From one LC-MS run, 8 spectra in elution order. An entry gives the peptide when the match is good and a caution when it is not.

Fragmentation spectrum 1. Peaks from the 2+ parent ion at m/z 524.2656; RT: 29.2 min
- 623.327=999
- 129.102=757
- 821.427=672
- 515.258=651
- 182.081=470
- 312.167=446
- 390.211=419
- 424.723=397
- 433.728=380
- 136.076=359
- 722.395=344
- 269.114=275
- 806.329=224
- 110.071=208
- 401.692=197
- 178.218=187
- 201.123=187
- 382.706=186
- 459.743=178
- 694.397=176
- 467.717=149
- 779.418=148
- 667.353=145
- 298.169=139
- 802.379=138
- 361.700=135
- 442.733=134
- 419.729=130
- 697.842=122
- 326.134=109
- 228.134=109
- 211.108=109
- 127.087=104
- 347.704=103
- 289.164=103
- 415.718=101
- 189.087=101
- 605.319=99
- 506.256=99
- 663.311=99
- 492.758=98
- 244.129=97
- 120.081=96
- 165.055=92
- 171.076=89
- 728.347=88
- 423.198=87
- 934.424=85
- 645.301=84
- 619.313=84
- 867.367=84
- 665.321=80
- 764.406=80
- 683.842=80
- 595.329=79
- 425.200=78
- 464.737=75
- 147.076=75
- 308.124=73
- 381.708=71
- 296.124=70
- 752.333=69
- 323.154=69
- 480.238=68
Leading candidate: EVRTHVGSY
Match probability: 95%
Calculated mass: 1046.5145 Da
Precursor error: +2.0 ppm
Order taken from the database: V2-R3, T4-H5
Annotation:
110.071 imm(H)
136.076 imm(Y)
182.081 y1
201.123 a2
211.108 b2-H2O
244.129 internal-VGS
269.114 y2
308.124 y3-H2O
312.167 b5++
323.154 y6-H2O++
326.134 y3
361.700 b6++
390.211 b7++
401.692 y7-NH3++
424.723 b8-H2O++
425.200 y4
433.728 b8++
459.743 y8++
515.258 precursor-H2O++
595.329 a5
605.319 b5-H2O
623.327 b5
645.301 y6-H2O
663.311 y6
694.397 a6
722.395 b6
779.418 b7
802.379 y7-NH3

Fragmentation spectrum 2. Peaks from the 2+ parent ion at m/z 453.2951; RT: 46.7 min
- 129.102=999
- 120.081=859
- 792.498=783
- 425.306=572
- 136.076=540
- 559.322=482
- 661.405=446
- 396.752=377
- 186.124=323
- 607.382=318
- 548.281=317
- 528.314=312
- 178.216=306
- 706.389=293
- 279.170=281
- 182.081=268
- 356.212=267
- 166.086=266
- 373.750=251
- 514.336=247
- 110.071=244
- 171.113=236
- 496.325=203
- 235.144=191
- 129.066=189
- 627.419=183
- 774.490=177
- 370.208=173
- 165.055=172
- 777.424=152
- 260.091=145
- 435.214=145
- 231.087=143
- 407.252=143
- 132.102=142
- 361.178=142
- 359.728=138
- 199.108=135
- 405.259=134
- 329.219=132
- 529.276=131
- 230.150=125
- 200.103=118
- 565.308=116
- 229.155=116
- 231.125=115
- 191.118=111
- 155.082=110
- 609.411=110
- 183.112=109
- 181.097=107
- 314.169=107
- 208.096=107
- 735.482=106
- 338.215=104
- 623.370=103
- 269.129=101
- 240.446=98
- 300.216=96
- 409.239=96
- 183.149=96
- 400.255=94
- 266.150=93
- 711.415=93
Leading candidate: LGKTKVFL
Match probability: 45%
Next best: IGKTKVFL (45%)
The sequence fits with Ile and with Leu.
Annotation for the first candidate:
120.081 imm(F)
132.102 y1
171.113 b2
279.170 y2
329.219 internal-TKV
359.728 y6-NH3++
396.752 y7++
400.255 b4
607.382 y5
609.411 b6-H2O
627.419 b6
735.482 y6
774.490 b7
792.498 y7

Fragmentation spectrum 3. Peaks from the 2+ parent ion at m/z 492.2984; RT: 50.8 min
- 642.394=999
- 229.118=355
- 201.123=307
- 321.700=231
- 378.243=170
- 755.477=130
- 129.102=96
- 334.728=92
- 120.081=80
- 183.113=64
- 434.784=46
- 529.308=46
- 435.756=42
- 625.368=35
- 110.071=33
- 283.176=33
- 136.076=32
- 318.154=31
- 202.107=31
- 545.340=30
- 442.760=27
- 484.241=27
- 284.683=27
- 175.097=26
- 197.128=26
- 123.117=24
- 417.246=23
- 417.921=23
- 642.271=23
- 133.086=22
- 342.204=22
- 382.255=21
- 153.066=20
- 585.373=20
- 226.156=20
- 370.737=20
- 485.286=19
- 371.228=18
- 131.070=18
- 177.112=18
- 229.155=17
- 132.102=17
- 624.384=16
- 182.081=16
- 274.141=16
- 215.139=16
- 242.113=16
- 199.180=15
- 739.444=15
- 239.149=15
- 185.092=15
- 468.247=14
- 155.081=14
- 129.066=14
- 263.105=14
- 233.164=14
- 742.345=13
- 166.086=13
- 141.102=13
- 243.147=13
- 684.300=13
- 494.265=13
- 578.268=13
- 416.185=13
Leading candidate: DLLPKREL
Match probability: 95%
Calculated mass: 982.5811 Da
Precursor error: +1.1 ppm
Order taken from the database: R6-E7
Annotation:
132.102 y1
201.123 a2
226.156 internal-PK
229.118 b2
321.700 y5++
342.204 b3
378.243 y6++
382.255 internal-PKR
417.246 y3
434.784 y7++
545.340 y4
624.384 y5-H2O
625.368 y5-NH3
642.394 y5
755.477 y6

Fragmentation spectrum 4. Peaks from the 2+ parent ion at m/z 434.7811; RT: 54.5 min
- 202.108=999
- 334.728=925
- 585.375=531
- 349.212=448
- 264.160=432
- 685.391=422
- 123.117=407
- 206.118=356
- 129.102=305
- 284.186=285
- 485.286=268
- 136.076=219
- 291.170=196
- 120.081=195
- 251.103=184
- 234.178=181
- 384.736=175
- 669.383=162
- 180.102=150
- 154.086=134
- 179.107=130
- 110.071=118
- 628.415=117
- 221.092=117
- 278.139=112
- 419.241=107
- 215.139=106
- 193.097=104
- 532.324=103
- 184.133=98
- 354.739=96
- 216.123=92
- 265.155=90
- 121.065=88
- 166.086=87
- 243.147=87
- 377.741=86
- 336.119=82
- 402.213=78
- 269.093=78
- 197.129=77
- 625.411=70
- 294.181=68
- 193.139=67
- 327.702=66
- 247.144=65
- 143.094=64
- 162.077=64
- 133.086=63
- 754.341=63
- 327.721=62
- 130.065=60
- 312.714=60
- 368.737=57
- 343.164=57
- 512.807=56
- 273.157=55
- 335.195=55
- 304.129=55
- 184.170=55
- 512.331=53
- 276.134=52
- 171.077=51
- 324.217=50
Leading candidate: none found

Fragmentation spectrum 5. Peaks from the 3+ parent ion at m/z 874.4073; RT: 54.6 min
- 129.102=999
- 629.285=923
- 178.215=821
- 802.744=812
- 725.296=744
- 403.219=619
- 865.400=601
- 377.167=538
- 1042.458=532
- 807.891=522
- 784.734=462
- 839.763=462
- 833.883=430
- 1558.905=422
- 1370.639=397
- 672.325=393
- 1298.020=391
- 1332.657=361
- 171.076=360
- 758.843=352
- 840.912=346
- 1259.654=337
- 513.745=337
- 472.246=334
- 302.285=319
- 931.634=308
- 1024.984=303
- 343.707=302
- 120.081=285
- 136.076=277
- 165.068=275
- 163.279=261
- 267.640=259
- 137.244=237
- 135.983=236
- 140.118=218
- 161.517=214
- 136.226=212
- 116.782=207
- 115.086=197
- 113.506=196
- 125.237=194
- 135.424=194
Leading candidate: no peptide assigned

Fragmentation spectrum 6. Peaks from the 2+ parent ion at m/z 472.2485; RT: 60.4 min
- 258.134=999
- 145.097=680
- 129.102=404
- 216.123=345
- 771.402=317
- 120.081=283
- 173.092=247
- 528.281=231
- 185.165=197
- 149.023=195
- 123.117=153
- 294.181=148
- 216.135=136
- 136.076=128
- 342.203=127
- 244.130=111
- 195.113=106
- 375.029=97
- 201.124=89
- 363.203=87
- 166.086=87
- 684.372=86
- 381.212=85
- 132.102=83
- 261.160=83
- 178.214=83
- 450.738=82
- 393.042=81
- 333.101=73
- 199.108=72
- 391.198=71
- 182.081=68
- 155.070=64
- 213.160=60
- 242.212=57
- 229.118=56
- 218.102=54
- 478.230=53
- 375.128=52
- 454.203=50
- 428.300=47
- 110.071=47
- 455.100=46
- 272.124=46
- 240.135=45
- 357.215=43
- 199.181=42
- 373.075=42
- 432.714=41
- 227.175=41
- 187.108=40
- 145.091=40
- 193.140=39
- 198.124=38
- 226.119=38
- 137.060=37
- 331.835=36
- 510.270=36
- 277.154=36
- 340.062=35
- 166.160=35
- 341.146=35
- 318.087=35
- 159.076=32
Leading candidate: TASGVFSKF
Match probability: 95%
Calculated mass: 942.4811 Da
Precursor error: +1.4 ppm
Order taken from the database: T1-A2, G4-V5
Annotation:
120.081 imm(F)
145.097 a2
166.086 y1
173.092 b2
226.119 internal-SGV-H2O
244.130 internal-SGV
277.154 y2-NH3
294.181 y2
363.203 y3-H2O
381.212 y3
391.198 internal-SGVF
510.270 y4-H2O
528.281 y4
684.372 y6
771.402 y7

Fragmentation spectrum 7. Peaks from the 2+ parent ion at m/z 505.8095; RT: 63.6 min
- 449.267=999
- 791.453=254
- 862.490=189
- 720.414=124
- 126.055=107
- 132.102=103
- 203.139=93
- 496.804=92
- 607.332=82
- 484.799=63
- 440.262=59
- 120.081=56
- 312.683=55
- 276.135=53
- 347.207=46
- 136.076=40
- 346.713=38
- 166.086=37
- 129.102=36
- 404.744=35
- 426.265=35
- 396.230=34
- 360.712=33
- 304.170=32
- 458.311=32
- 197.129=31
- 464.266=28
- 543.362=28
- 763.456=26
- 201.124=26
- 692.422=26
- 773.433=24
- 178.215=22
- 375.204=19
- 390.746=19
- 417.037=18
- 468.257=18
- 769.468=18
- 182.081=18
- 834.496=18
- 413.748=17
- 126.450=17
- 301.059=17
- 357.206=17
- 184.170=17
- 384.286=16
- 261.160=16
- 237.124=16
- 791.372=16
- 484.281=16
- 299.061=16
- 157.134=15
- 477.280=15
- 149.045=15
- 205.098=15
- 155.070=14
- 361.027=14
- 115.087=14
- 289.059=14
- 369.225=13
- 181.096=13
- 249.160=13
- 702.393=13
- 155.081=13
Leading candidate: [Gln->pyro-Glu]-QLSRRLAAL
Match probability: 90%
Calculated mass: 1009.6033 Da
Precursor error: +1.2 ppm
Order taken from the database: Q1-R4
Annotation:
132.102 y1
197.129 a2
203.139 y2
304.170 b5-NH3++
312.683 b5++
360.712 b6-NH3++
369.225 b6++
396.230 b7-NH3++
404.744 b7++
440.262 b8++
468.257 b4
496.804 precursor-H2O++
543.362 y5
607.332 b5-NH3
720.414 b6-NH3
769.468 y7-NH3
791.453 b7-NH3
862.490 b8-NH3

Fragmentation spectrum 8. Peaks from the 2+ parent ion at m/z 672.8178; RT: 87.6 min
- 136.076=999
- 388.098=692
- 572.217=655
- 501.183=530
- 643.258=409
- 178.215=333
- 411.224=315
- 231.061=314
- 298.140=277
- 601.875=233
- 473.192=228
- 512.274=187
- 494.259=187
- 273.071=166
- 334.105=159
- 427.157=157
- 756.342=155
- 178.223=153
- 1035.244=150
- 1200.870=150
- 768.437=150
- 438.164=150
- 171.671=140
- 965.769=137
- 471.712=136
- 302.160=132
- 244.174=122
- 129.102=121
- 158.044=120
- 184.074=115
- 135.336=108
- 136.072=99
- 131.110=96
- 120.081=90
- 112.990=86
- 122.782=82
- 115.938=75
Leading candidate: no reliable match

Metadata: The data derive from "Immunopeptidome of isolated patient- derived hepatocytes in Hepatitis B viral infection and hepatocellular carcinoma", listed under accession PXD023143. The sample under study is from Homo sapiens. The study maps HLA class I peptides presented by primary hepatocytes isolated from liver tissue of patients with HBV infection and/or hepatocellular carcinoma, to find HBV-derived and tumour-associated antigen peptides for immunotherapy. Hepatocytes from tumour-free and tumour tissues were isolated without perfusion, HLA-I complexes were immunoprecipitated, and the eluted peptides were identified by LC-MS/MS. Experimental condition: extract: HLA-I bound peptides (immunoprecipitation). The peptides were not produced by a protease digestion step. Instrument: Orbitrap Fusion Lumos (fragmentation by HCD).